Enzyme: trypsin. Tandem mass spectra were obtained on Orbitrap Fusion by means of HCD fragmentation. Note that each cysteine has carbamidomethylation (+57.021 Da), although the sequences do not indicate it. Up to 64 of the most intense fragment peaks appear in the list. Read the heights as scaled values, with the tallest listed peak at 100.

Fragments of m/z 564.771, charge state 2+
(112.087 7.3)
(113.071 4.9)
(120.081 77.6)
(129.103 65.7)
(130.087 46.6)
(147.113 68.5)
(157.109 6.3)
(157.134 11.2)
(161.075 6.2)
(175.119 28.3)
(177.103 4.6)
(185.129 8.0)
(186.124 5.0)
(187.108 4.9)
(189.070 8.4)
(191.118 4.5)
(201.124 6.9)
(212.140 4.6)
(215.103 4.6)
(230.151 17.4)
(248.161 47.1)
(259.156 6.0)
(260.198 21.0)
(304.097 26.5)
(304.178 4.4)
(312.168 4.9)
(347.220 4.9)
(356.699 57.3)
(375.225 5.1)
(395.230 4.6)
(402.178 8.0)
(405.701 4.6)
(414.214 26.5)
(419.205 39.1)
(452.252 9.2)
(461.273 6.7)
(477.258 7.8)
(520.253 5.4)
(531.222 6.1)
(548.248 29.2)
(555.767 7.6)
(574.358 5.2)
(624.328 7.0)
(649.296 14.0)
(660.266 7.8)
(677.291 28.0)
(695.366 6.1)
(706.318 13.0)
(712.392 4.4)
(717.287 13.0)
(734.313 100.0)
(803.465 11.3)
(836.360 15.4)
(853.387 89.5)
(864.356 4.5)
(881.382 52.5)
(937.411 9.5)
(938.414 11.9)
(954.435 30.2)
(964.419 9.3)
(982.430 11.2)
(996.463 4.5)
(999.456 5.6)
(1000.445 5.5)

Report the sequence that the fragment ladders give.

The precursor at m/z 564.771, charge 2+, has a neutral mass of 1127.527 Da.

From a start of water plus a proton (19.018), the y ions read from the C-terminal end:
y1 147.113: +128.095 = K
y2 248.161: +101.048 = T
y3 395.230: +147.069 = F
y4 452.252: +57.022 = G
The gap from the last y ion to the whole peptide (MH+) is 676.28, which corresponds to a gap, left open

b ladder from the N-terminus, baseline proton = 1.007:
b2 304.178: +303.171 = a gap that may be F + R (this step gives no order)
b3 419.205: +115.027 = D
b4 548.248: +129.043 = E
b5 677.291: +129.043 = E
b6 734.313: +57.022 = G
b7 881.382: +147.069 = F
b8 982.430: +101.048 = T
MH+ less water exceeds the last b ion by 128.09, corresponding to K

From these steps alone: [gap 303.171]DEEGFTK.

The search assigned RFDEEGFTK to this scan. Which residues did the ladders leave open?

RF weighs 303.170, for the gap of 303.171.
The peptide's calculated mass is 1127.525 Da.

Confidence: 0.99
Ion assignments:
112.087	imm. R-NH3
120.081	imm. F
129.103	y1-H2O+
130.087	y1-NH3+
147.113	y1+
230.151	y2-H2O+
248.161	y2+
304.178	b2+
395.230	y3+
402.178	b3-NH3+
419.205	b3+
452.252	y4+
520.253	a4+
531.222	b4-NH3+
548.248	b4+
555.767	parent-H2O++
649.296	a5+
660.266	b5-NH3+
677.291	b5+
706.318	a6+
717.287	b6-NH3+
734.313	b6+
853.387	a7+
864.356	b7-NH3+
881.382	b7+
954.435	a8+
964.419	b8-H2O+
982.430	b8+